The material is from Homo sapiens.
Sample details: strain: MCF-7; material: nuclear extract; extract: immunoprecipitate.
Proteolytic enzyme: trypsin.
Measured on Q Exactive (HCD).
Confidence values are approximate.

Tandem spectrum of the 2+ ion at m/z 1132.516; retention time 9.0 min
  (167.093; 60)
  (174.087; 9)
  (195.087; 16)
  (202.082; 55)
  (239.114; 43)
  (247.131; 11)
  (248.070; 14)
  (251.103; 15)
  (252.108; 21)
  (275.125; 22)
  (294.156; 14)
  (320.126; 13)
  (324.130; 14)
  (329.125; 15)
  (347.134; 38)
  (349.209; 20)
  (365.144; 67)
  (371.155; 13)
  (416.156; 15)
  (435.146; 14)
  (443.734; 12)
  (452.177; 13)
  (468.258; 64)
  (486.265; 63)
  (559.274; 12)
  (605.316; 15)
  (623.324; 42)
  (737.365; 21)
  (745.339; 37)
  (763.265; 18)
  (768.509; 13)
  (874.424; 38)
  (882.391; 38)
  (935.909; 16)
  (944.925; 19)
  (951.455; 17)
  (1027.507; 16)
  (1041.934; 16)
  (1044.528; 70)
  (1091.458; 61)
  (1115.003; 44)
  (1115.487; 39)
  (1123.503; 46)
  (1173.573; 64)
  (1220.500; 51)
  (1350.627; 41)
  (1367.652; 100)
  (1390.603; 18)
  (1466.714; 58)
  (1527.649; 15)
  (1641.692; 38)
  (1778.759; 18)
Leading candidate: NSYSC[Carbamidomethyl]SVVH[Carbamidomethyl]EGLHNHHTTK
Estimated probability: 90%
Other possibilities: none found
Modifications: carbamidomethylation on C5 and carbamidomethylation on H9; Chemical formula: C94H142N32O32S; Cleavages seen: 12 of 18; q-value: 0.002
Peak labels:
* 174.09 = a(2)
* 202.08 = b(2)
* 239.11 = HT internal
* 247.13 = HH-CO internal
* 248.07 = SC[Carbamidomethyl] internal
* 251.10 = SY internal
* 252.11 = HN internal
* 275.13 = HH internal
* 294.16 = VH[Carbamidomethyl] internal
* 324.13 = H[Carbamidomethyl]E internal
* 347.13 = b(3)-H2O
* 349.21 = y(3)
* 365.14 = b(3)
* 435.15 = b(4)-NH3
* 452.18 = b(4)
* 468.26 = y(4)-H2O
* 486.27 = y(4)
* 605.32 = y(5)-H2O
* 623.32 = y(5)
* 737.37 = y(6)
* 874.42 = y(7)
* 1027.51 = y(9)-NH3
* 1044.53 = y(9)
* 1091.46 = b(9)
* 1123.50 = p-H2O++
* 1173.57 = y(10)
* 1220.50 = b(10)
* 1350.63 = y(11)-NH3
* 1367.65 = y(11)
* 1390.60 = b(12)
* 1466.71 = y(12)
* 1527.65 = b(13)
* 1641.69 = b(14)
* 1778.76 = b(15)